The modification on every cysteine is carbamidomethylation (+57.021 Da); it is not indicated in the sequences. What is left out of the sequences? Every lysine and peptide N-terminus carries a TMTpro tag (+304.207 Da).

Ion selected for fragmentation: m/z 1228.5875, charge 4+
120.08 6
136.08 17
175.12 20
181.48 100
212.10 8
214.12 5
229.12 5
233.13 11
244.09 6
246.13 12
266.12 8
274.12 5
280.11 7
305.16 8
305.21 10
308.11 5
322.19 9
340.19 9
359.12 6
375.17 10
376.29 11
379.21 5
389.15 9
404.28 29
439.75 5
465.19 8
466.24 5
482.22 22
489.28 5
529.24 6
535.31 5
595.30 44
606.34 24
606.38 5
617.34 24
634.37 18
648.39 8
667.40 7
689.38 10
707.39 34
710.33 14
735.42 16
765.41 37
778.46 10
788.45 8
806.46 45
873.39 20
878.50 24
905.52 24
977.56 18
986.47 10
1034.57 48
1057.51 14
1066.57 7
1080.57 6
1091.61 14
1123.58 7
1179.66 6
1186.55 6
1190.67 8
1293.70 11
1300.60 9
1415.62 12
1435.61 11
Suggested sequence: VSDTVVEPYNATLSIHQLVENTDETYCIDNEALYDICFR
Confidence: 90%
Modified residues: only the fixed ones
Elemental formula: C208[13C]7H329N51[15N]2O74S2
Monoisotopic mass: 4910.3227 Da
Precursor mass error: -0.4 ppm
Bond coverage: 17 of 38
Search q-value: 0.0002
Measured neutral mass: 4910.321 Da
Order not shown by the fragments: S2-D3, P8-I28
Identified fragments: 120.08 is immonium F | 136.08 is immonium Y | 175.12 is y1 | 229.12 is internal VE | 244.09 is internal EN | 246.13 is internal CI-CO | 266.12 is internal HQ | 274.12 is internal CI | 280.11 is internal CF-CO | 305.16 is y2-NH3 | 305.21 is cleaved tag | 308.11 is internal CF | 322.19 is y2 | 359.12 is internal DNE | 375.17 is internal PYN | 376.29 is a1 | 379.21 is internal IHQ | 389.15 is internal CID | 404.28 is b1 | 465.19 is y3-NH3 | 466.24 is internal SIHQ | 482.22 is y3 | 595.30 is y4 | 606.34 is b3 | 689.38 is b4-H2O | 707.39 is b4 | 710.33 is y5 | 778.46 is a5 | 788.45 is b5-H2O | 806.46 is b5 | 873.39 is y6 | 905.52 is b6 | 986.47 is y7 | 1034.57 is b7 | 1057.51 is y8 | 1186.55 is y9 | 1300.60 is y10 | 1415.62 is y11

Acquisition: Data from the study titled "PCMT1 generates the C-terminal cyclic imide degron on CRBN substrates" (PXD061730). Species listed for the study: Homo sapiens and Mus musculus. Experimental condition: run type: fraction series; material: hippocampus; tmt channels: wild type and Crbn knockout mice (4 each); fraction: 10. Digestion protease: trypsin. The instrument was Orbitrap Eclipse, and the fragmentation method was HCD.